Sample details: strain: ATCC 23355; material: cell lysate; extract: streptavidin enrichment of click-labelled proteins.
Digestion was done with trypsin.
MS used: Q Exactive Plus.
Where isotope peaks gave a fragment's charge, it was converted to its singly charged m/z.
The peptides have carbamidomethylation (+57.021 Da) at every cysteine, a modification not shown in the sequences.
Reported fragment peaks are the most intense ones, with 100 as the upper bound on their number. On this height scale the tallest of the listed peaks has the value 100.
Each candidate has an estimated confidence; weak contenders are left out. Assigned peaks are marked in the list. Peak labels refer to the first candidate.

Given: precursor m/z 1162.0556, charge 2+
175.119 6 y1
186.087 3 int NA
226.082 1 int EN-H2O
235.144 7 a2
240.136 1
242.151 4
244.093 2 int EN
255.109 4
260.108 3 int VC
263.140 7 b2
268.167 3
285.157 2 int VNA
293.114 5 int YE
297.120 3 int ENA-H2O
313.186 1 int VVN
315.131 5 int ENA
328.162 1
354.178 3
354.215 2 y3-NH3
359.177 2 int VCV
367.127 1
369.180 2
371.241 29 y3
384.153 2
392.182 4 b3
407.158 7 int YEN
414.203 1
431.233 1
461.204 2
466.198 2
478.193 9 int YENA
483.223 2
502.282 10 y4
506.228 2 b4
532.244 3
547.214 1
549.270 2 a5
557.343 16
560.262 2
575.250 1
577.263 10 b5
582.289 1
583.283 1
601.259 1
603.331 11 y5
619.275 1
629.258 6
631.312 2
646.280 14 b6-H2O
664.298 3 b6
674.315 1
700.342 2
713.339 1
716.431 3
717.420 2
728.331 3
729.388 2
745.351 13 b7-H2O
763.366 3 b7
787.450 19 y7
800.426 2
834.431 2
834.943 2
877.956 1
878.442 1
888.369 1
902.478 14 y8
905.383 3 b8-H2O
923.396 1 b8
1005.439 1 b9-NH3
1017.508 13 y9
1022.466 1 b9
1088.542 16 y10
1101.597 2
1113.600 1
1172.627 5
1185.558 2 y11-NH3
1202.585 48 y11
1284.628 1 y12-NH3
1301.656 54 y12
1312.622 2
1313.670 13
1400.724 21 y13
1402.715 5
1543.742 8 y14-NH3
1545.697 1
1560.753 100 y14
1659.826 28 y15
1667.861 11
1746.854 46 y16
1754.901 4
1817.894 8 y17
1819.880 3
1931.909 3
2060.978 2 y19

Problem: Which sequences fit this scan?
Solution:
* VYENASVCVVNADDALTMPVR: 99%

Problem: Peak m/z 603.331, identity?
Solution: mz=603.331; ion=y5; description=the last 5 residues (TMPVR), charge 1+

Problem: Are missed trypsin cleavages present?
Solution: Zero.